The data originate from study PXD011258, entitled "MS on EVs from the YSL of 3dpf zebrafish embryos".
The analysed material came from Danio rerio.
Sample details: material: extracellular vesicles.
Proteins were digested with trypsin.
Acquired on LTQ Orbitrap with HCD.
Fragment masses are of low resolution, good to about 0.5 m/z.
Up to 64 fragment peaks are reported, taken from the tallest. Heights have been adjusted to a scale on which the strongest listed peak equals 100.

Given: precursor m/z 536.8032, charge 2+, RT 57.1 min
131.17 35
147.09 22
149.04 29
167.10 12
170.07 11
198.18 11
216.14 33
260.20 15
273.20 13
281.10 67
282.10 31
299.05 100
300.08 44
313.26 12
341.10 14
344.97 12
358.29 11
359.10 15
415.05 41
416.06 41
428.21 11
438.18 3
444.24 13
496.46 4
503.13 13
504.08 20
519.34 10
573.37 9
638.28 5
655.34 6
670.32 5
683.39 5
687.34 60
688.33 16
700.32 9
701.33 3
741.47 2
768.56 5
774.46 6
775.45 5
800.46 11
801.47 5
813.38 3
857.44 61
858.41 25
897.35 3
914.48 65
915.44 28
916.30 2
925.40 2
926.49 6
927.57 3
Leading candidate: (+57.02)-TGGINEALLK - favoured, 70% or anything else - outside chance, 30%
Measured neutral mass: 1071.592 Da
Ions assigned: 131.17 (a1) | 147.09 (y1) | 198.18 (b2-H2O) | 216.14 (b2) | 260.20 (y2) | 273.20 (b3) | 444.24 (y4) | 573.37 (y5) | 670.32 (y6-NH3) | 683.39 (b7-NH3) | 687.34 (y6) | 688.33 (y6 isotope) | 700.32 (b7) | 701.33 (b7 isotope) | 800.46 (y7) | 801.47 (y7 isotope) | 813.38 (b8) | 857.44 (y8) | 858.41 (y8 isotope) | 914.48 (y9) | 915.44 (y9 isotope) | 926.49 (b9) | 927.57 (b9 isotope)